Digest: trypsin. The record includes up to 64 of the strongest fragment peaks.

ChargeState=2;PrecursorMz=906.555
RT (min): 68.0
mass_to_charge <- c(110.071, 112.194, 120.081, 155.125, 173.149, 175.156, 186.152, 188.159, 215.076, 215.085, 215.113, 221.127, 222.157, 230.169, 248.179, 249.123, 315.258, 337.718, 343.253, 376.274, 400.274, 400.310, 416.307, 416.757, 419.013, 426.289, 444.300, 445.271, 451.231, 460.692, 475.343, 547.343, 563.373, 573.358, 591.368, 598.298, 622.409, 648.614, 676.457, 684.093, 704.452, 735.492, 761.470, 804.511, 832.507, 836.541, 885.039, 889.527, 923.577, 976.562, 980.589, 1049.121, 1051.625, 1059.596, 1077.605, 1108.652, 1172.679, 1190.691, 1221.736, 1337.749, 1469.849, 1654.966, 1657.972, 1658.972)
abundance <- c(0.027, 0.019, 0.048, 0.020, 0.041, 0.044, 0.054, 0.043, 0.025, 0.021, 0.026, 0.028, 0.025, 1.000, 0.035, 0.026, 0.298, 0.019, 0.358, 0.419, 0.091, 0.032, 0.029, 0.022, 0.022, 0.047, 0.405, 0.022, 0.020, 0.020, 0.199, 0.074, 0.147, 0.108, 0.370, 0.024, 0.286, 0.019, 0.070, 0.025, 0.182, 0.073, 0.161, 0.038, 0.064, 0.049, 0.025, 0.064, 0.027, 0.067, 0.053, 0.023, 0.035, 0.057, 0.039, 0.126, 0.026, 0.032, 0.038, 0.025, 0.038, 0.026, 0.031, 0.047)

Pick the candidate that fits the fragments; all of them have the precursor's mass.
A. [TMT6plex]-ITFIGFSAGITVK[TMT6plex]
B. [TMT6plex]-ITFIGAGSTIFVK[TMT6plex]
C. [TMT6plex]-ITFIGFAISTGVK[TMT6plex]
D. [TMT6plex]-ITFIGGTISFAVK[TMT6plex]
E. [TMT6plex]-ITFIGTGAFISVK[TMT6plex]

Candidate B. b and y ions matched in the spectrum: 12 for A, 22 for B, 12 for C, 12 for D and 12 for E.

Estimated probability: 0.99
Fragment assignments:
376.274	y1
475.343	y2
622.409	y3
735.492	y4
836.541	y5
923.577	y6
980.589	y7
1051.625	y8
1108.652	y9
1221.736	y10
1469.849	y12
343.253	b1
444.300	b2
591.368	b3
704.452	b4
761.470	b5
832.507	b6
889.527	b7
976.562	b8
1077.605	b9
1190.691	b10
1337.749	b11
426.289	b2-18
573.358	b3-18
1059.596	b9-18
1172.679	b10-18
315.258	a1
416.307	a2
563.373	a3
676.457	a4
804.511	a6
221.127	int TF-28
249.123	int TF
120.081	immonium F
230.169	cleaved tag